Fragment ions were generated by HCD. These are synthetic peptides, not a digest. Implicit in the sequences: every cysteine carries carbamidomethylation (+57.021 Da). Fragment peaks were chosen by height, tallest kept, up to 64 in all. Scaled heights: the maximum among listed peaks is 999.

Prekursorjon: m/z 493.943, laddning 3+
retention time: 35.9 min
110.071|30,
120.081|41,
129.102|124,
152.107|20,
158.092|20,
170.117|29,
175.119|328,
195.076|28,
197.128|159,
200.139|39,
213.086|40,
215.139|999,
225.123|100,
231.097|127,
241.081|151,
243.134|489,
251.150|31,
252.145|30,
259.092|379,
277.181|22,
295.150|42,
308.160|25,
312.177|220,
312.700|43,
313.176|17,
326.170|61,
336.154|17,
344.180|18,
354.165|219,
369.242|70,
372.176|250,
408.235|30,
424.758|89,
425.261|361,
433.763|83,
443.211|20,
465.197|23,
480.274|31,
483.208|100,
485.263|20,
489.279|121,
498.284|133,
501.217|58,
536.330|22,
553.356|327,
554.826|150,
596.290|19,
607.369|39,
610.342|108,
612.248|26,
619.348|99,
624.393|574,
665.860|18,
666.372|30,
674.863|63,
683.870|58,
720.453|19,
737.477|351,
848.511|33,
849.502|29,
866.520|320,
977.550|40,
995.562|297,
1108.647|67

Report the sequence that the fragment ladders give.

The precursor at m/z 493.943, charge 3+, has a neutral mass of 1478.807 Da.

y series, read from the C-terminus, starting from water plus a proton (19.018):
y1 175.119: +156.101 = R
y2 312.177: +137.058 = H
y3 425.261: +113.084 = L/I
y4 553.356: +128.095 = K
y5 624.393: +71.037 = A
y6 737.477: +113.084 = L/I
y7 866.520: +129.043 = E
y8 995.562: +129.042 = E
y9 1108.647: +113.085 = L/I
From: last y ion; to: whole peptide (MH+); difference: 371.17 = a gap that this step does not resolve

b ions: N-terminus first, starting mass one proton (1.007):
b2 243.134: +242.127 = tentatively E + L/I, or K + N, order unknown
b3 372.176: +129.042 = E
b4 485.263: +113.087 = L/I

That gives (242.127 Da)ELEELAKLHR; these steps do not settle the rest. Any L could be I.

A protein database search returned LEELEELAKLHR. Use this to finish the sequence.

LE weighs 242.127, for the gap of 242.127.
The peptide's calculated mass is 1478.809 Da.

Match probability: 99%
Matched peaks: imm(H) = 110.07, y1-NH3 = 158.09, y1 = 175.12, internal-AK = 200.14, a2 = 215.14, b2-H2O = 225.12, internal-EE-CO = 231.10, internal-EE-H2O = 241.08, b2 = 243.13, internal-LH = 251.15, internal-EE = 259.09, y4++ = 277.18, y2-NH3 = 295.15, y2 = 312.18, y5++ = 312.70, a3 = 344.18, b3-H2O = 354.17, y6++ = 369.24, b3 = 372.18, y3-NH3 = 408.24, y7-H2O++ = 424.76, y3 = 425.26, y7++ = 433.76, internal-EELA = 443.21, b4 = 485.26, y8-H2O++ = 489.28, y8++ = 498.28, internal-EELE = 501.22, y4-NH3 = 536.33, y4 = 553.36, y9++ = 554.83, b5-H2O = 596.29, y5-NH3 = 607.37, y10-H2O++ = 610.34, y10++ = 619.35, y5 = 624.39, y11-H2O++ = 674.86, y11++ = 683.87, y6-NH3 = 720.45, y6 = 737.48, y7-H2O = 848.51, y7 = 866.52, y8-H2O = 977.55, y8 = 995.56, y9 = 1108.65